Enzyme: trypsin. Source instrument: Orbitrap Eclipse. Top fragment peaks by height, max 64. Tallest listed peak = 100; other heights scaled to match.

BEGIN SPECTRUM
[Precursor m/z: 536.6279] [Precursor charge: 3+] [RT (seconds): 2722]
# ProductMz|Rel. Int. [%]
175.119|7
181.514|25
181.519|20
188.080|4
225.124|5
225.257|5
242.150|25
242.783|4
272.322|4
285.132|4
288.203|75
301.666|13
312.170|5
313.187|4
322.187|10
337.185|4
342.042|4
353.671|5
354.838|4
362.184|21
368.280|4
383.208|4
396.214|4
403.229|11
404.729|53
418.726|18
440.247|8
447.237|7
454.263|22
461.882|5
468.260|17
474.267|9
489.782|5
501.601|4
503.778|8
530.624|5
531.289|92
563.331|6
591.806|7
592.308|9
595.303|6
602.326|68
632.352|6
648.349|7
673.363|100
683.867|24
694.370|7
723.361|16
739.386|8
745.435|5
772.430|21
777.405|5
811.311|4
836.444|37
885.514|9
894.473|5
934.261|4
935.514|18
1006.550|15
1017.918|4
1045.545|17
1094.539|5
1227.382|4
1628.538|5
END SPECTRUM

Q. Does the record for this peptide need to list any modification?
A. Yes, this peptide carries carbamidomethylation on C6.

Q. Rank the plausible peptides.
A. LQALHC[+57.0215]LVAAGADLR
Certainty: 99%

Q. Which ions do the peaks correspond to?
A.
175.12 → y1
288.20 → y2
403.23 → y3
474.27 → y4
531.29 → y5
602.33 → y6
301.67 → y6^2+
673.36 → y7
337.19 → y7^2+
772.43 → y8
885.51 → y9
1045.55 → y10
591.81 → y11^2+
648.35 → y12^2+
683.87 → y13^2+
242.15 → b2
313.19 → b3
563.33 → b5
723.36 → b6
362.18 → b6^2+
836.44 → b7
418.73 → b7^2+
935.51 → b8
468.26 → b8^2+
1006.55 → b9
503.78 → b9^2+
739.39 → y14-17^2+
225.12 → b2-17
353.67 → b6-17^2+
530.62 → p-18^3+
322.19 → ALH internal
592.31 → y11^2+ M+1

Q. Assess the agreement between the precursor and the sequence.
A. That is an error of +0.3 ppm, since the calculated m/z is 536.6277.